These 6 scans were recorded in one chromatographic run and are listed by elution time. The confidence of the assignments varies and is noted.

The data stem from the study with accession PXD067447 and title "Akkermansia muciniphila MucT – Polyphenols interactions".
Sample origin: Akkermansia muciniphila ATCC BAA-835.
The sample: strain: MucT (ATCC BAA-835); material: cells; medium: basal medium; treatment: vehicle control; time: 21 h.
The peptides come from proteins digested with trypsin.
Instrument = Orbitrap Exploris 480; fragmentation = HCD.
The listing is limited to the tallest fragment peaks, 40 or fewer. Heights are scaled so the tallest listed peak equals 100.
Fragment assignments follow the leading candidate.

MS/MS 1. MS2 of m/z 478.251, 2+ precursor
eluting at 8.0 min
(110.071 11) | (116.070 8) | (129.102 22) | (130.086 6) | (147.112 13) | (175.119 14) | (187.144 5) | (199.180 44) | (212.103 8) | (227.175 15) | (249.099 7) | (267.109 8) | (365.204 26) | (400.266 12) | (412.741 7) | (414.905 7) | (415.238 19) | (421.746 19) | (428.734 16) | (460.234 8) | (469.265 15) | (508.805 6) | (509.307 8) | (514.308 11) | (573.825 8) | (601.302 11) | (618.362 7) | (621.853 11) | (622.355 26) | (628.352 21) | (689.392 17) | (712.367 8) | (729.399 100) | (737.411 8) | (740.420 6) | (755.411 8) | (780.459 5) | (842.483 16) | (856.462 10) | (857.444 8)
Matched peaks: 175.119 -> y1 +R, 618.362 -> y6, 689.392 -> y7 +A, 267.109 -> b2 +EH, 249.099 -> b2-18, 110.071 -> Imm-H
ID: EHAAVSVSR (confidence 90%)
Formula: C39H66N14O14; Monoisotopic mass: 954.4883 Da; Residues whose order the peaks leave open: E1-H2, A4-S8

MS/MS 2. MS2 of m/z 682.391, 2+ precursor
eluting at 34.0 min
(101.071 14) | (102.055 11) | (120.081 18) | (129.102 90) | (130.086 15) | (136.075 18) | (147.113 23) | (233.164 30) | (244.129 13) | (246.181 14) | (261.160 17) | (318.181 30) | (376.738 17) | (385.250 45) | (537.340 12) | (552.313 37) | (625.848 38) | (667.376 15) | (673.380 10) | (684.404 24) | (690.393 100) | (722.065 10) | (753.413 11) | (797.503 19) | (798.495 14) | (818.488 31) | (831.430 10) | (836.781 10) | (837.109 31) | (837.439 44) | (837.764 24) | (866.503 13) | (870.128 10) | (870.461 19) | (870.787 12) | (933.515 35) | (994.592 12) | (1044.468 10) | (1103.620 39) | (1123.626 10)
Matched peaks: 690.393 -> y6, 818.488 -> y7 +K, 933.515 -> y8 +D, 1103.620 -> y10 +GL, 552.313 -> y10^2+, 625.848 -> y11^2+ +F, 261.160 -> b2 +LF, 318.181 -> b3 +G, 233.164 -> a2, 673.380 -> precursor-18^2+, 244.129 -> internal-DK, 120.081 -> Imm-F
ID: LFGLDKPFGTIR (confidence 99%)
Formula: C65H102N16O16; Monoisotopic mass: 1362.7660 Da; Residues whose order the peaks leave open: P7-R12

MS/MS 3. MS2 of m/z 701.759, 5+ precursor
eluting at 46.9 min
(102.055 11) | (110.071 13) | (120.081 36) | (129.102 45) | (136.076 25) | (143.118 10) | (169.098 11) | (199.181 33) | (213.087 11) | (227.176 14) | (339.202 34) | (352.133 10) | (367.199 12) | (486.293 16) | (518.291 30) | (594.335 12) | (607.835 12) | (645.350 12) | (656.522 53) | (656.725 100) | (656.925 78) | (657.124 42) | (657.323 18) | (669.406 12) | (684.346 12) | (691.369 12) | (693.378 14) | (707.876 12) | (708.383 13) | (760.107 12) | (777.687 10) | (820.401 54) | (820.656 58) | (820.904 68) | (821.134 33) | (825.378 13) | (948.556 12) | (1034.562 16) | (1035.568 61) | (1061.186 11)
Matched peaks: 594.335 -> y5, 948.556 -> y9, 607.835 -> y11^2+ +HE, 707.876 -> y13^2+ +AE, 1061.186 -> y29^3+, 656.522 -> y30^5+ +P, 227.176 -> b2 +LL, 199.181 -> a2, 102.055 -> Imm-E, 110.071 -> Imm-H, 120.081 -> Imm-F, 136.076 -> Imm-Y, 656.725 -> y30^5+ isotope, 656.925 -> y30^5+ 2nd isotope, 657.124 -> y30^5+ 3rd isotope, 708.383 -> y13^2+ isotope
ID: LLPDADNYAIRADIADCFLAEHEAALVYKGAR (confidence 60%)

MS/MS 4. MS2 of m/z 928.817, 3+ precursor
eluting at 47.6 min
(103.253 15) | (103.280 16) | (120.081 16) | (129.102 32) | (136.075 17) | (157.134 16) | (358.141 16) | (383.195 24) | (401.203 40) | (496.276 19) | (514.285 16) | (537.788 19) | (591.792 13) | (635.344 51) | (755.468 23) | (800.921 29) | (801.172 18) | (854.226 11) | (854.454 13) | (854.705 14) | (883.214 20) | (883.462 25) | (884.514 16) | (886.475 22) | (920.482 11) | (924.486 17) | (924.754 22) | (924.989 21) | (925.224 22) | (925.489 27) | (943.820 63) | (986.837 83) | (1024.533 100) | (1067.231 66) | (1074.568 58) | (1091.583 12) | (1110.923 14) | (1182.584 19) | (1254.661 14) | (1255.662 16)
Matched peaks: 1074.568 -> y10, 537.788 -> y10^2+, 1254.661 -> b11, 120.081 -> Imm-F, 136.075 -> Imm-Y, 1255.662 -> b11 isotope
ID: SRAGLFLAFQYPMEVPGVSNANFLR (confidence 60%)

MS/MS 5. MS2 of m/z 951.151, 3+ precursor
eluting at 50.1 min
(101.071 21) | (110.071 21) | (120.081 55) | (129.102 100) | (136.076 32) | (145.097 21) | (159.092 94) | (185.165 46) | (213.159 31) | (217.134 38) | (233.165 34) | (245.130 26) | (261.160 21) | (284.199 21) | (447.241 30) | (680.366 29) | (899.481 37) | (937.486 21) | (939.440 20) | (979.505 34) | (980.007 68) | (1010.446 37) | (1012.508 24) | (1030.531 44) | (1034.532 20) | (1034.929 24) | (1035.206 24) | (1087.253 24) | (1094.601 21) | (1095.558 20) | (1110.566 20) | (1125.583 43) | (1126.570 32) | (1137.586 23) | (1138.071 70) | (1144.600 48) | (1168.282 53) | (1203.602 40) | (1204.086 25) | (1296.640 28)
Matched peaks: 680.366 -> y6, 1012.508 -> y9 +NAF, 1125.583 -> y10 +I, 979.505 -> y17^2+, 1137.586 -> y20^2+ +SQT, 261.160 -> b2 +LF, 447.241 -> b3 +W, 1203.602 -> b20^2+, 129.102 -> y1-18, 233.165 -> a2, 101.071 -> Imm-Q, 110.071 -> Imm-H, 120.081 -> Imm-F, 159.092 -> Imm-W, 980.007 -> y17^2+ isotope
ID: LFWMSQTPVEQEHIINAFSFELGK (confidence 90%)
Formula: C133H195N31O37S; Monoisotopic mass: 2850.4051 Da; Residues whose order the peaks leave open: L1-F2, S5-T7, P8-I14, N16-F18, S19-F20, E21-K24

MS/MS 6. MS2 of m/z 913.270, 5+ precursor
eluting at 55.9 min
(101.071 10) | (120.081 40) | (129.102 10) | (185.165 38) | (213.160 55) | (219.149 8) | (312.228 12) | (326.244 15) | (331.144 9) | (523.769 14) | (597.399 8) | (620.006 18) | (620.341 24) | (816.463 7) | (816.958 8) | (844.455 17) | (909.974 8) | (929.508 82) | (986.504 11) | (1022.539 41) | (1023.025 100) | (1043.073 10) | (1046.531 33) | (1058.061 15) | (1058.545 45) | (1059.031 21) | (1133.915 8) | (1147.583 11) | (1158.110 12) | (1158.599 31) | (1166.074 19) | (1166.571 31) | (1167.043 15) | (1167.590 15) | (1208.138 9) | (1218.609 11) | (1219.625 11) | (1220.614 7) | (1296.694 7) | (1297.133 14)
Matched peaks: 816.463 -> y14^2+, 929.508 -> y16^2+ +PE, 620.006 -> y16^3+, 1043.073 -> y18^2+ +NL, 331.144 -> b3 +AMQ, 1166.074 -> b21^2+, 129.102 -> y1-18, 101.071 -> Imm-Q, 120.081 -> Imm-F, 620.341 -> y16^3+ isotope, 816.958 -> y14^2+ isotope, 1166.571 -> b21^2+ isotope
ID: AMQIDEAKADQITEKLADMLDFNLPEAVVEREVYGILQQK (confidence 60%)